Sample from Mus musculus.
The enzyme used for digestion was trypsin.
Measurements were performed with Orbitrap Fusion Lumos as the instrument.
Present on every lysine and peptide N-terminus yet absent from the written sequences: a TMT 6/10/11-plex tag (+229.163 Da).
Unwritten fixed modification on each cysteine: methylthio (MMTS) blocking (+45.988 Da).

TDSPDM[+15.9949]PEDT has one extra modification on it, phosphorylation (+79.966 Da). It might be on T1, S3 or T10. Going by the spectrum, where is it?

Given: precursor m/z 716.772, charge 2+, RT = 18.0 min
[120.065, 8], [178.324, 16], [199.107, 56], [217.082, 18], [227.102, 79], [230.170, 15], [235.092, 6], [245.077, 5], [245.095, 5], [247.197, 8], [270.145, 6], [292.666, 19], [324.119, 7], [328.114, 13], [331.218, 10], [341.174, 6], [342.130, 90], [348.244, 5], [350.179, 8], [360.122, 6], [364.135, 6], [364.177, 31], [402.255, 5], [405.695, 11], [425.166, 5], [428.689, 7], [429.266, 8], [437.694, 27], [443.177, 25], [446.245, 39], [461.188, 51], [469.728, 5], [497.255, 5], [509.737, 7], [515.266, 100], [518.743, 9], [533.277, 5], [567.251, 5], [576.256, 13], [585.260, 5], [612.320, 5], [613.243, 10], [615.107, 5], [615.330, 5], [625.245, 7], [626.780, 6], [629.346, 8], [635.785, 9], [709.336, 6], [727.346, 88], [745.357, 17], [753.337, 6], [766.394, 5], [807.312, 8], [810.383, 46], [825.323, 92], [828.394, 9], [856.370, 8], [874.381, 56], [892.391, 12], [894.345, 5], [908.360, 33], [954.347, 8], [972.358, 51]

The ion evidence from b1 at 331.218 and b2 at 446.245 matches a modified S3 and not a modification on T1. Putting the modification on S3 matches y4 at 461.188, b5 at 825.323 and b6 at 972.358; putting it on T10 does not. Site = S3; peptide = TDS[+79.9663]PDM[+15.9949]PEDT.

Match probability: 99%
Fragment assignments:
120.065,y1
199.107,int. PE-CO
217.082,y2-H2O
227.102,int. PE
230.170,whole tag
235.092,y2
245.077,int. ED
245.095,int. M[+15.9949]P
324.119,int. PED-H2O
331.218,b1
342.130,int. PED
360.122,int. PDM[+15.9949]
364.135,y3
443.177,y4-H2O
446.245,b2
461.188,y4
515.266,b3-H3PO4
612.320,b4-H3PO4
613.243,b3
727.346,b5-H3PO4
807.312,b5-H2O
825.323,b5
874.381,b6-H3PO4
908.360,b6-CH4SO
954.347,b6-H2O
972.358,b6